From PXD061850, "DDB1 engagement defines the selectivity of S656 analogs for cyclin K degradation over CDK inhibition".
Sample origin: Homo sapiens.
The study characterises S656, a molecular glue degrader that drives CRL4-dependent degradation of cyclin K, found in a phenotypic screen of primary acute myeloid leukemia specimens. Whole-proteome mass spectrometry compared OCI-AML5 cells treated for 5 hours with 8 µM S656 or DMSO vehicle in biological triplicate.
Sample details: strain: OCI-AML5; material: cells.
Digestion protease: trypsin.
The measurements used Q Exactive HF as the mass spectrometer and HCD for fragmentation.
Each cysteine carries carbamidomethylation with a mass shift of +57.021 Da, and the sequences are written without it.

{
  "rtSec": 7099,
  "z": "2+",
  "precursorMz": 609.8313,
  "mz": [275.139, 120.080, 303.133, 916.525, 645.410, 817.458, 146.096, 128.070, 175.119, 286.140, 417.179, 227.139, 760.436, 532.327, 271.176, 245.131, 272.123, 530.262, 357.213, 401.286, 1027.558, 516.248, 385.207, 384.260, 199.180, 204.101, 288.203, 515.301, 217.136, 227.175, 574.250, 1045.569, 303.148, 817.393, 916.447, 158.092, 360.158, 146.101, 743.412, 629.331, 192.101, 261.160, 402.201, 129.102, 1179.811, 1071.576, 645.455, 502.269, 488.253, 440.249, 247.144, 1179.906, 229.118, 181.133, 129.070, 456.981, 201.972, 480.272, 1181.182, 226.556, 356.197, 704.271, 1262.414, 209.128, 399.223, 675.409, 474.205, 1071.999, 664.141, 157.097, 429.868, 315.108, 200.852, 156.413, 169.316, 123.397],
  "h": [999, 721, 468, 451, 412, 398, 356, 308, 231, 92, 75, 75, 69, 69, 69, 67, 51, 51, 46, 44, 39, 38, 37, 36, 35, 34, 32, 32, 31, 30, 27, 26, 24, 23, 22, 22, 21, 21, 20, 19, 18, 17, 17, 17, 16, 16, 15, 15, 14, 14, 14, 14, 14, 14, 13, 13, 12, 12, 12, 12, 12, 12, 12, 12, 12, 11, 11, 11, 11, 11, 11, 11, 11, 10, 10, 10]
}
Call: [+26.0157]-FEVGDIMLIR
Estimated confidence: 90%
Calculated monoisotopic mass: 1217.6478 Da
Mass error: +0.2 ppm
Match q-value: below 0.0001
Organism: Homo sapiens
Measured neutral mass: 1217.648 Da
Annotation:
| m/z | ion |
|---|---|
| 275.139 | a2 |
| 120.080 | imm. F |
| 303.133 | b2 |
| 916.525 | y8 |
| 645.410 | y5 |
| 817.458 | y7 |
| 146.096 | a1 |
| 175.119 | y1 |
| 286.140 | EVG internal |
| 417.179 | GDIM internal |
| 760.436 | y6 |
| 532.327 | y4 |
| 271.176 | y2-NH3 |
| 245.131 | IM internal |
| 272.123 | VGD internal |
| 401.286 | y3 |
| 1027.558 | y9-H2O |
| 385.207 | VGDI internal |
| 384.260 | y3-NH3 |
| 199.180 | LI-CO internal |
| 288.203 | y2 |
| 515.301 | y4-NH3 |
| 217.136 | IM-CO internal |
| 227.175 | LI internal |
| 574.250 | b5 |
| 1045.569 | y9 |
| 158.092 | y1-NH3 |
| 360.158 | DIM internal |
| 743.412 | y6-NH3 |
| 402.201 | b3 |
| 129.102 | VG-CO internal |
| 229.118 | EV internal |
| 157.097 | VG internal |